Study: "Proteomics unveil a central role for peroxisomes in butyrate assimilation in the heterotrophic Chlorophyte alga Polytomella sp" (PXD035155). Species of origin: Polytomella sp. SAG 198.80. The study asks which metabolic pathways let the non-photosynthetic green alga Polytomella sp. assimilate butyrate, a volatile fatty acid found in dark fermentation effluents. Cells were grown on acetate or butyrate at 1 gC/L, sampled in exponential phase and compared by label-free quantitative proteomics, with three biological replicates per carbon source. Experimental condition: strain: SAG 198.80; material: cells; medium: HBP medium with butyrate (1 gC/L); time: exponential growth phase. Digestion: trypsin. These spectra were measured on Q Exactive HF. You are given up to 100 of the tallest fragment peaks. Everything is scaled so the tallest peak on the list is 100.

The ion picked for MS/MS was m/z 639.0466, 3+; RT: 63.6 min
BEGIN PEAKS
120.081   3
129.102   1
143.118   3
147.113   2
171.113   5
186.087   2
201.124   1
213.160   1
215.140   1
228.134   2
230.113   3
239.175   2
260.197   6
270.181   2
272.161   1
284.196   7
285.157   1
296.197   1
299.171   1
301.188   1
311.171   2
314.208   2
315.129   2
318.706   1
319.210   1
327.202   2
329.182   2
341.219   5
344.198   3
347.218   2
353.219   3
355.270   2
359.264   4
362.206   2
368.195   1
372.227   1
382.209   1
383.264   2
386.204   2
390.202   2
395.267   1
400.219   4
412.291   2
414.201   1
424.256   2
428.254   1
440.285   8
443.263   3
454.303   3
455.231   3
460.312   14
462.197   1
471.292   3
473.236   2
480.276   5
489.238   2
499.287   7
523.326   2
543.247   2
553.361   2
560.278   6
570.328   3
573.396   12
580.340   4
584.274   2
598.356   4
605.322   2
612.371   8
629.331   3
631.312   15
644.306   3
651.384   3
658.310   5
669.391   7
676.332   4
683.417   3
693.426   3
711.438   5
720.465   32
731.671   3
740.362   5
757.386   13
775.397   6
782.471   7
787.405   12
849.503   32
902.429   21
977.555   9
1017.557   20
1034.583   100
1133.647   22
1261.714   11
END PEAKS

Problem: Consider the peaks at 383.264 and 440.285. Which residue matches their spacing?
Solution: The separation is 57.021, consistent with glycine (G) at residue mass 57.021.

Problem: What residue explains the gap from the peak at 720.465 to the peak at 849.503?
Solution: The spacing of 129.038 matches glutamate (E), whose residue mass is 129.043.

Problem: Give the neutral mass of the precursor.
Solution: The expression (m/z − 1.00728) × 3 evaluates to 1914.118 Da.

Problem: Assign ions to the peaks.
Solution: 147.113 y1 +K | 260.197 y2 +L | 359.264 y3 +V | 460.312 y4 +T | 573.396 y5 +L | 720.465 y6 +F | 849.503 y7 +E | 977.555 y8 +Q | 1034.583 y9 +G | 1133.647 y10 +V | 1261.714 y12 +GA | 171.113 b2 +VA | 284.196 b3 +I | 383.264 b4 +V | 440.285 b5 +G | 553.361 b6 +I | 711.438 b8 +TG | 782.471 b9 +A | 129.102 y1-H2O | 480.276 y8-H2O 2+ | 1017.557 y9-NH3 | 693.426 b8-H2O | 143.118 a2 | 355.270 a4 | 412.291 a5 | 186.087 internal-GQ | 213.160 internal-IV | 215.140 internal-IT | 228.134 internal-GAV | 230.113 internal-TGA | 270.181 internal-IVG | 272.161 internal-GIT | 285.157 internal-VGQ | 296.197 internal-LTV-H2O | 314.208 internal-LTV | 315.129 internal-GQE | 329.182 internal-GITG | 341.219 internal-AIVG | 344.198 internal-FLT-H2O | 362.206 internal-FLT | 390.202 internal-EFL | 462.197 internal-GQEF | 120.081 imm(F)

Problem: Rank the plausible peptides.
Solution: VAIVGITGAVGQEFLTVLK (confident, 99%)
Likely also present: LSFSGLLNAIDGVAAQEGR (3+), giving 201.124 b2 | 489.238 y4 | 560.278 y5 | 631.312 y6 | 787.405 y8 | 902.429 y9